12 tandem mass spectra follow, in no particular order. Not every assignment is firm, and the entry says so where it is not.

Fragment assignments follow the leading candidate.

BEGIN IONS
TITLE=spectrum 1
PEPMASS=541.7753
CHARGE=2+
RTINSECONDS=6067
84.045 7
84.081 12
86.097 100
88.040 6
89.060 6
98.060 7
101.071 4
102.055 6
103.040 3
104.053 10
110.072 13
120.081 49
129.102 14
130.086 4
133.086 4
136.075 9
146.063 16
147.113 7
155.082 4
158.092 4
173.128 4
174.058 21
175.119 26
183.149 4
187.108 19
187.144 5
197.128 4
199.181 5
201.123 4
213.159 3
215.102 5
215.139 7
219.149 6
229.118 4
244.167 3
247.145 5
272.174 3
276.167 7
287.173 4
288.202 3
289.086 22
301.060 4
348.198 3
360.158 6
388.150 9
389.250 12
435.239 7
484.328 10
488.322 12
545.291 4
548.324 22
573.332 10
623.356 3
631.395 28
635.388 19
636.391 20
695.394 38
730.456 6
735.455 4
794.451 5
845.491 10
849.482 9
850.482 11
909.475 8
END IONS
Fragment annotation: 175.119: y1+, 288.202: y2+, 435.239: y3+, 548.324: y4+, 695.394: y5+, 348.198: y5++, 794.451: y6+, 909.475: y7+, 174.058: b1+, 289.086: b2+, 388.150: b3+, 158.092: y1-NH3+, 484.328: y4-CH4SO+, 631.395: y5-CH4SO+, 845.491: y7-CH4SO+, 146.063: a1+, 360.158: a3+, 187.108: internal DV-CO, 215.102: internal DV, 219.149: internal VF-CO, 247.145: internal VF, 86.097: Imm-L/I, 88.040: Imm-D, 104.053: Imm-M, 120.081: Imm-F
Putative peptide: (+42.01)-MDVFLM(+15.99)IR - confident
Modified residues: acetylation on the N-terminus and oxidation on M6
Elemental formula: C48H79N11O13S2
Explained intensity: 62%
Backbone bonds with an ion: 7 of 7
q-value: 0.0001
Precursor neutral mass: 1081.536 Da

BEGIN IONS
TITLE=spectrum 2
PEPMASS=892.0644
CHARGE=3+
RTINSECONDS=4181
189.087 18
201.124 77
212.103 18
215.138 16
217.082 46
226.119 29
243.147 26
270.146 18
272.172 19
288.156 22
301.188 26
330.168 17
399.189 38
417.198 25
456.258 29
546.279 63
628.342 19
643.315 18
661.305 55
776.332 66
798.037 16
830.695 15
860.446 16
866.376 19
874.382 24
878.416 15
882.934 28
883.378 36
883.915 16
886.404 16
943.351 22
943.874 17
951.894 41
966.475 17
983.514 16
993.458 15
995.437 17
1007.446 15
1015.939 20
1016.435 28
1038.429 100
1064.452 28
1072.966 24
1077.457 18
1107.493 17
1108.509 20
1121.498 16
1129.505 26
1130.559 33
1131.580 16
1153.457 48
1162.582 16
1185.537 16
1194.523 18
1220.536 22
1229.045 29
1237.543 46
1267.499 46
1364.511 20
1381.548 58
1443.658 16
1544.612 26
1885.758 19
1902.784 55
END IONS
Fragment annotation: 546.279: y4+, 661.305: y5+, 776.332: y6+, 1038.429: y8+, 1153.457: y9+, 1267.499: y10+, 1381.548: y11+, 1544.612: y12+, 1902.784: y15+, 951.894: y15++, 1015.939: y16++, 1072.966: y17++, 1129.505: y18++, 1237.543: y20++, 201.124: b2+, 288.156: b3+, 417.198: b4+, 983.514: b9+, 1007.446: b17++, 1364.511: y11-NH3+, 1885.758: y15-NH3+, 1064.452: y17-NH3++, 270.146: b3-H2O+, 399.189: b4-H2O+, 883.915: b15-NH3++, 886.404: precursor-NH3+++, 189.087: internal SE-CO, 212.103: internal PN, 217.082: internal SE, 243.147: internal NK, 330.168: internal LSE, 1016.435: y16++ iso1
Putative peptide: SLSEINKPNFYNNDFDDDFSHR - confident
Modified residues: none
Elemental formula: C117H164N32O41
Explained intensity: 64%
Backbone bonds with an ion: 15 of 21
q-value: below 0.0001
Precursor neutral mass: 2673.171 Da

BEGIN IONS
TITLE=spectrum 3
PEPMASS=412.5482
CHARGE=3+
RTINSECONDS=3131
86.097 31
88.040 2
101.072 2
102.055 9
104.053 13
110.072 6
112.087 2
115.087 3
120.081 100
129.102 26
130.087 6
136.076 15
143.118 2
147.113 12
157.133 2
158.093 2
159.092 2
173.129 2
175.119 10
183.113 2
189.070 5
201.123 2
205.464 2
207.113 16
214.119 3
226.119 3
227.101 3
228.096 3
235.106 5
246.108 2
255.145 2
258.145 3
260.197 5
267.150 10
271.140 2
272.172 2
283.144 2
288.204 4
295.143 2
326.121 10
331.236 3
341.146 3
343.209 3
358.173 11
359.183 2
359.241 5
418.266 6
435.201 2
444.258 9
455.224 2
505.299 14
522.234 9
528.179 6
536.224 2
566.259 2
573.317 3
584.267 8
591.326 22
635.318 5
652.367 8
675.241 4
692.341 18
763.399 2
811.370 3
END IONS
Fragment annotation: 147.113: y1+, 260.197: y2+, 331.236: y3+, 418.266: y4+, 505.299: y5+, 652.367: y6+, 358.173: b4+, 455.224: b5+, 584.267: b6+, 129.102: y1-H2O+, 130.087: y1-NH3+, 201.123: y4-NH3++, 763.399: y7-H2O+, 226.119: b2-H2O+, 227.101: b2-NH3+, 341.146: b4-NH3+, 566.259: b6-H2O+, 88.040: a1+, 207.113: internal FS-CO, 228.096: internal SSA-H2O, 235.106: internal FS, 246.108: internal SSA, 86.097: Imm-L/I, 102.055: Imm-E, 120.081: Imm-F
Putative peptide: DKGGPEFSSALK - confident
Modified residues: none
Elemental formula: C54H86N14O19
Explained intensity: 59%
Backbone bonds with an ion: 8 of 11
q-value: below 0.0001
Precursor neutral mass: 1234.623 Da

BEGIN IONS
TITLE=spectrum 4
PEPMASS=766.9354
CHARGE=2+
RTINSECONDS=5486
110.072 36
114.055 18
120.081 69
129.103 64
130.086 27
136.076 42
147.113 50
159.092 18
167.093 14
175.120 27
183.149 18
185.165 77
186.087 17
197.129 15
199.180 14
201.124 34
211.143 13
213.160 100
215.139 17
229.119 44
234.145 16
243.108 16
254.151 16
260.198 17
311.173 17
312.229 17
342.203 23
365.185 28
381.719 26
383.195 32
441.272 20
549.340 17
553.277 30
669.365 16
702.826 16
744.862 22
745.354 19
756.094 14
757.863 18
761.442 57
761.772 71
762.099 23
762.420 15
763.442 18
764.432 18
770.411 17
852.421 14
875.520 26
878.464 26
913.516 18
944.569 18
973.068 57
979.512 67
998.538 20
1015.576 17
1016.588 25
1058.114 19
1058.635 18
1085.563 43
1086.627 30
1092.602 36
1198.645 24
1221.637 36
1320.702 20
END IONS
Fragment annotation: 147.113: y1+, 260.198: y2+, 549.340: y5+, 763.442: y7+, 878.464: y8+, 979.512: y9+, 1092.602: y10+, 1221.637: y11+, 1320.702: y12+, 213.160: b2+, 312.229: b3+, 441.272: b4+, 129.103: y1-H2O+, 130.086: y1-NH3+, 185.165: a2+, 342.203: internal LVE, 120.081: Imm-F
Putative peptide: VLVEITDVDFAALK - confident
Modified residues: none
Elemental formula: C71H117N15O22
Explained intensity: 37%
Backbone bonds with an ion: 9 of 13
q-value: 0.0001
Precursor neutral mass: 1531.856 Da

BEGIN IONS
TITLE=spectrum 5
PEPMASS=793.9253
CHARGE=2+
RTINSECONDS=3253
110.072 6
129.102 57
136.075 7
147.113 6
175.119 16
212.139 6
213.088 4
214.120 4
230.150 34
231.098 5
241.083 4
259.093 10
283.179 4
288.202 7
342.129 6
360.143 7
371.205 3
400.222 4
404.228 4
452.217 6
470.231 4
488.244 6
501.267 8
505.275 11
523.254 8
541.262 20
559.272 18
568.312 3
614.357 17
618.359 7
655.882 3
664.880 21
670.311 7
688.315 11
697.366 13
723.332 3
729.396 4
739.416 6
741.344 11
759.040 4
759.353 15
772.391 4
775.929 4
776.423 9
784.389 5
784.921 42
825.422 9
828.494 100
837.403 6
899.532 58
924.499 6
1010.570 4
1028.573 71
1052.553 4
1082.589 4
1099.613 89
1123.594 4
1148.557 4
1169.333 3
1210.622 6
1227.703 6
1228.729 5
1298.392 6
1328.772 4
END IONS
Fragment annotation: 175.119: y1+, 404.228: y3+, 505.275: y4+, 618.359: y5+, 828.494: y7+, 899.532: y8+, 1028.573: y9+, 1099.613: y10+, 1227.703: y11+, 614.357: y11++, 1328.772: y12+, 664.880: y12++, 729.396: y13++, 259.093: b2+, 360.143: b3+, 559.272: b5+, 688.315: b6+, 759.353: b7+, 1082.589: b10+, 1010.570: y9-H2O+, 655.882: y12-H2O++, 241.083: b2-H2O+, 342.129: b3-H2O+, 470.231: b4-H2O+, 541.262: b5-H2O+, 670.311: b6-H2O+, 741.344: b7-H2O+, 231.098: a2+, 784.921: precursor-H2O++, 212.139: internal TK-H2O, 230.150: internal TK, 400.222: internal KAEA
Putative peptide: EETKAEAPLLTQTR - confident
Modified residues: none
Elemental formula: C67H115N19O25
Explained intensity: 73%
Backbone bonds with an ion: 11 of 13
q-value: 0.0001
Precursor neutral mass: 1585.836 Da

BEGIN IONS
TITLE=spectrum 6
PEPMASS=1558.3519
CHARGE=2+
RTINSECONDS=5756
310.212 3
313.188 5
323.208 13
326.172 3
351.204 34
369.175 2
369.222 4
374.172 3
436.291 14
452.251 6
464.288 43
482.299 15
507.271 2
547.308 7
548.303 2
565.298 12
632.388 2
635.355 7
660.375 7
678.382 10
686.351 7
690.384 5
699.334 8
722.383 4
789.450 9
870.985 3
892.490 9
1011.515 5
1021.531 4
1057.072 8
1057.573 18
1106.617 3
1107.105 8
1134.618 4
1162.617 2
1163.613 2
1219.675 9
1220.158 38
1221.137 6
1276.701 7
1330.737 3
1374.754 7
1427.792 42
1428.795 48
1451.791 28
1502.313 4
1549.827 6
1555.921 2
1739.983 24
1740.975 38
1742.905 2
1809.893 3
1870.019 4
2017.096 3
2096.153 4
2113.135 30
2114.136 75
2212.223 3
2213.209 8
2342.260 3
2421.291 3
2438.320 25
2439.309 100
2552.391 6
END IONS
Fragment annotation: 635.355: y5+, 722.383: y6+, 892.490: y8+, 1021.531: y9+, 1134.618: y10+, 1330.737: y12+, 1427.792: y13+, 1739.983: y16+, 2113.135: y19+, 1057.072: y19++, 2212.223: y20+, 1106.617: y20++, 2438.320: y22+, 369.175: b4+, 565.298: b6+, 678.382: b7+, 1162.617: y21-NH3++, 2421.291: y22-NH3+, 660.375: b7-H2O+, 1549.827: precursor-NH3++, 310.212: internal PVI, 313.188: internal PSK, 323.208: internal KPP, 326.172: internal PEV, 351.204: internal PGPV, 374.172: internal PFE, 464.288: internal PGPVI, 686.351: internal PFEPSK, 699.334: internal PEVPFE, 1057.573: y19++ iso1, 1428.795: y13+ iso1, 1740.975: y16+ iso1, 2114.136: y19+ iso1
Putative peptide: (+42.01)-ATPGPVIPEVPFEPSKPPVIEGLSPTVYR - probable
Modified residues: acetylation on the N-terminus
Elemental formula: C146H227N33O42
Explained intensity: 61%
Backbone bonds with an ion: 13 of 28
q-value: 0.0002
Precursor neutral mass: 3114.689 Da

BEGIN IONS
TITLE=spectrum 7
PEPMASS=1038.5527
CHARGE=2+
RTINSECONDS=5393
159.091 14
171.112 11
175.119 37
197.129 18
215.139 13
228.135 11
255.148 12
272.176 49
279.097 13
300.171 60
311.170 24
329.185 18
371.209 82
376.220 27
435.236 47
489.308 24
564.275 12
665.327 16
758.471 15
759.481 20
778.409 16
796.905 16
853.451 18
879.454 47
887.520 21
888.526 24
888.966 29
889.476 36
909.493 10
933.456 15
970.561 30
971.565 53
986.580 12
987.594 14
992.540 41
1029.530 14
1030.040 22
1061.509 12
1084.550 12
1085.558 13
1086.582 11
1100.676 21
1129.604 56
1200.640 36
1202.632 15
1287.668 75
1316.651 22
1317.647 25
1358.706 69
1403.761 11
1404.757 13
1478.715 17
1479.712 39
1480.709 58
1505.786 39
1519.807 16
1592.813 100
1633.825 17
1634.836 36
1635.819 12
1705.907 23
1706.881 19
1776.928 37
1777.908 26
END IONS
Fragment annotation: 175.119: y1+, 435.236: y3+, 564.275: y4+, 665.327: y5+, 778.409: y6+, 879.454: y7+, 992.540: y8+, 1129.604: y9+, 1200.640: y10+, 1287.668: y11+, 1358.706: y12+, 1505.786: y13+, 1592.813: y14+, 796.905: y14++, 1705.907: y15+, 853.451: y15++, 1776.928: y16+, 888.966: y16++, 300.171: b2+, 371.209: b3+, 1084.550: b10+, 272.176: a2+, 1029.530: precursor-H2O++, 1030.040: precursor-NH3++, 197.129: internal LT-H2O, 215.139: internal LT, 159.091: Imm-W, 889.476: y16++ iso1, 1085.558: b10+ iso1
Putative peptide: WLAISFASAHLTLTEPYR - confident
Modified residues: none
Elemental formula: C98H146N24O26
Explained intensity: 59%
Backbone bonds with an ion: 15 of 17
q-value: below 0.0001
Precursor neutral mass: 2075.091 Da

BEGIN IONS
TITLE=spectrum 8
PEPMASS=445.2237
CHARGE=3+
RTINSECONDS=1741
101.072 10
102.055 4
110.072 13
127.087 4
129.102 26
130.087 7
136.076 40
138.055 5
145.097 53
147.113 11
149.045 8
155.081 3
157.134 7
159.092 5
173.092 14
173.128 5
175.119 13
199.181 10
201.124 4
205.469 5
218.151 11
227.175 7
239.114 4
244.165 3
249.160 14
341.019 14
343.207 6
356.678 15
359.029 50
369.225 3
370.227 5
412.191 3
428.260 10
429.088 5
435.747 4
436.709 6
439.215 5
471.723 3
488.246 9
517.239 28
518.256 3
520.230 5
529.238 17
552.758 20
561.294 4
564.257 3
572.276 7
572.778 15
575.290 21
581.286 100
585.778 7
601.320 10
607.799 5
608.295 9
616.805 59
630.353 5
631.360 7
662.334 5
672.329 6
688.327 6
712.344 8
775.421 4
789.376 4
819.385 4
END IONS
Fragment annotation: 147.113: y1+, 561.294: y4+, 819.385: y6+, 488.246: y7++, 581.286: y8++, 616.805: y9++, 173.092: b2+, 129.102: y1-H2O+, 130.087: y1-NH3+, 672.329: y5-H2O+, 572.276: y8-H2O++, 572.778: y8-NH3++, 607.799: y9-H2O++, 608.295: y9-NH3++, 155.081: b2-H2O+, 145.097: a2+, 439.215: precursor-H2O+++, 102.055: Imm-E, 159.092: Imm-W
Putative peptide: TAWREEEREK - confident
Modified residues: none
Elemental formula: C56H88N18O20
Explained intensity: 44%
Backbone bonds with an ion: 6 of 9
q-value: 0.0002
Precursor neutral mass: 1332.649 Da

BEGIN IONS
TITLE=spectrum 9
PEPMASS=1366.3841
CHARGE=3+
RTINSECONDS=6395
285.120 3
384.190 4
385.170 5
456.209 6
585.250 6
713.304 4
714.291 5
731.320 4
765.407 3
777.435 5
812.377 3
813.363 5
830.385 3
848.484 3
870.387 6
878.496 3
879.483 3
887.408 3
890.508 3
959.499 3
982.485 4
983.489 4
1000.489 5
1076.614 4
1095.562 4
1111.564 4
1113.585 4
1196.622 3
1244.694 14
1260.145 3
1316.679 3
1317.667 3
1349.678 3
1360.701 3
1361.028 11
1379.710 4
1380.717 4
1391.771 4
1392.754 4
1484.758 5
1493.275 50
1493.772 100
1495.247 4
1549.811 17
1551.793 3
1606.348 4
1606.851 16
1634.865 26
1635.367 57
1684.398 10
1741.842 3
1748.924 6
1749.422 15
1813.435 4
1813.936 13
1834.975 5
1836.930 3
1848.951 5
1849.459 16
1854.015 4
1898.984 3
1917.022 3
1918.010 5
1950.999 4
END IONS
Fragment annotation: 848.484: y7+, 1748.924: y15+, 1917.022: y17+, 1196.622: y22++, 385.170: b4+, 456.209: b5+, 765.407: b8+, 878.496: b9+, 1834.975: b18+, 1898.984: y17-H2O+, 1360.701: precursor-NH3+++, 1361.028: precursor-NH3+++ iso1, 1918.010: y17+ iso1
Putative peptide: EAPSAPVILPSAEQTTLEASSTPADM(+15.99)QNILAVLLSQLM(+15.99)K - possible
Precursor neutral mass: 4096.130 Da

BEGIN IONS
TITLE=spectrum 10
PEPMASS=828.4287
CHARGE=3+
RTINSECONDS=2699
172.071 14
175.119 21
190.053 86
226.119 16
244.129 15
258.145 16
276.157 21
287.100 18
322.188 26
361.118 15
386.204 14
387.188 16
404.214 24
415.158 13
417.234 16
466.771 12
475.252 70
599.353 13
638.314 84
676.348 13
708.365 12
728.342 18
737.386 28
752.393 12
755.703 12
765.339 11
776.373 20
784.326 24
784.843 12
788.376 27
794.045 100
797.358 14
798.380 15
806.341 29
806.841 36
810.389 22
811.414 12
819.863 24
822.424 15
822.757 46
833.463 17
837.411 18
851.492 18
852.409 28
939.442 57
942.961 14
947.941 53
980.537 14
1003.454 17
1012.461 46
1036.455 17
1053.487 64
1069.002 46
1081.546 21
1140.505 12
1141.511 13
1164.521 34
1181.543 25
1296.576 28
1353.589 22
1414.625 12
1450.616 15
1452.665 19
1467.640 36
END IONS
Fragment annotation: 175.119: y1+, 322.188: y2+, 226.119: y3++, 708.365: y5+, 837.411: y6+, 1452.665: y13+, 776.373: y14++, 942.961: y17++, 752.393: y20+++, 599.353: b5+, 833.463: b7+, 417.234: b7++, 466.771: b8++, 1081.546: b20++, 822.424: precursor-H2O+++, 822.757: precursor-NH3+++
Putative peptide: VETLRPHVVGSGGNDKEKEEFR - probable
Modified residues: none
Elemental formula: C106H171N33O36
Explained intensity: 18%
Backbone bonds with an ion: 10 of 21
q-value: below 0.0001
Precursor neutral mass: 2482.264 Da

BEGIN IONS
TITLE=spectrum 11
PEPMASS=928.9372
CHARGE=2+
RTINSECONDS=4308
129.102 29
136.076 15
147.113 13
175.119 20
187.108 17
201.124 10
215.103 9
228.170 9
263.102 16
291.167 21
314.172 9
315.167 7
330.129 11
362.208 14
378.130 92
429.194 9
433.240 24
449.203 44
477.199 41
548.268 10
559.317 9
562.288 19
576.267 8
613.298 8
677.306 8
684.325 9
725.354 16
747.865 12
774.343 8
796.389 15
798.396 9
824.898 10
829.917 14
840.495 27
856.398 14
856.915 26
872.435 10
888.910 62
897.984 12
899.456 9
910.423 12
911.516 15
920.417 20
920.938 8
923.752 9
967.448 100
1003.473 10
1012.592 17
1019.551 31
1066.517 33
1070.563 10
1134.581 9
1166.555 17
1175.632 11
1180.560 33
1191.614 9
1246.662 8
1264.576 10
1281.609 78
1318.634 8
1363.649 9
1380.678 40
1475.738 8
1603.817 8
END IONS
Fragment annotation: 147.113: y1+, 291.167: y3+, 362.208: y4+, 433.240: y5+, 562.288: y6+, 725.354: y7+, 796.389: y8+, 910.423: y9+, 967.448: y10+, 1066.517: y11+, 1180.560: y12+, 1281.609: y13+, 1380.678: y14+, 263.102: b2+, 378.130: b3+, 477.199: b4+, 576.267: b5+, 129.102: y1-H2O+, 187.108: y2-NH3+, 1264.576: y13-NH3+, 1363.649: y14-NH3+, 449.203: a4+, 920.417: precursor-NH3++, 201.124: internal VT, 215.103: internal DV, 314.172: internal DVV, 315.167: internal VTN, 330.129: internal DDV, 136.076: Imm-Y
Putative peptide: FDDVVTNVGNAYEAASGK - confident
Modified residues: none
Elemental formula: C80H121N21O30
Explained intensity: 62%
Backbone bonds with an ion: 15 of 17
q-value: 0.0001
Precursor neutral mass: 1855.860 Da

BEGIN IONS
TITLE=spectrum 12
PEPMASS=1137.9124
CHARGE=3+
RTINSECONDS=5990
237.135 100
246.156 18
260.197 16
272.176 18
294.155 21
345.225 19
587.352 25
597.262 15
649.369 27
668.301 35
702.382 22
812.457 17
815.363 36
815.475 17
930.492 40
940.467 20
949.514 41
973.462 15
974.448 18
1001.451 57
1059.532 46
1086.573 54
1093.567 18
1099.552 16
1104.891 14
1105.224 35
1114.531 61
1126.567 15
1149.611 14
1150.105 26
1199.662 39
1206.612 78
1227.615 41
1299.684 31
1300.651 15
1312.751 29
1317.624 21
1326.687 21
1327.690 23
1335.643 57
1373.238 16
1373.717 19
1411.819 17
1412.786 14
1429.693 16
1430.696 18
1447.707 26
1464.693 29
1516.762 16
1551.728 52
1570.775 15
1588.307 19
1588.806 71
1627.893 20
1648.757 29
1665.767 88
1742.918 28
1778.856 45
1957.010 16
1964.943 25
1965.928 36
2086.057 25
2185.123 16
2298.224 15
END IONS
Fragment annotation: 260.197: y2+, 812.457: y6+, 949.514: y7+, 1086.573: y8+, 1199.662: y9+, 1312.751: y10+, 1411.819: y11+, 1627.893: y13+, 1742.918: y14+, 1957.010: y16+, 2086.057: y17+, 2185.123: y18+, 2298.224: y19+, 1149.611: y19++, 1588.307: y27++, 1104.891: y28+++, 237.135: b2+, 294.155: b3+, 597.262: b6+, 668.301: b7+, 815.363: b8+, 1001.451: b9+, 1114.531: b10+, 1227.615: b11+, 1326.687: b12+, 1570.775: b14+, 1300.651: b23++, 1105.224: y28+++ iso1, 1150.105: y19++ iso1, 1327.690: b12+ iso1, 1588.806: y27++ iso1
Putative peptide: VHGSSEAFWILVEDVDSEVILHHEYFLLK - confident
Modified residues: none
Elemental formula: C160H235N37O46
Explained intensity: 50%
Backbone bonds with an ion: 21 of 28
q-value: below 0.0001
Precursor neutral mass: 3410.715 Da

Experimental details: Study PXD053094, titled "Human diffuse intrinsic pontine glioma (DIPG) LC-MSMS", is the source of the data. The sample was sourced from Homo sapiens. Whole-cell lysates of DIPG cells immunoprecipitated with anti-Flag affinity gel, eluates run on SDS-PAGE, Coomassie-stained bands excised, in-gel digested and analysed by LC-MS/MS on a Q Exactive HF; database search against human UniProt at 1% FDR. Conditions of this sample: material: anti-Flag immunoprecipitate from whole-cell lysate; extract: Flag affinity pull-down, SDS-PAGE gel bands. The proteins were cleaved with trypsin. Fragmentation was carried out by HCD, with Q Exactive HF as the instrument.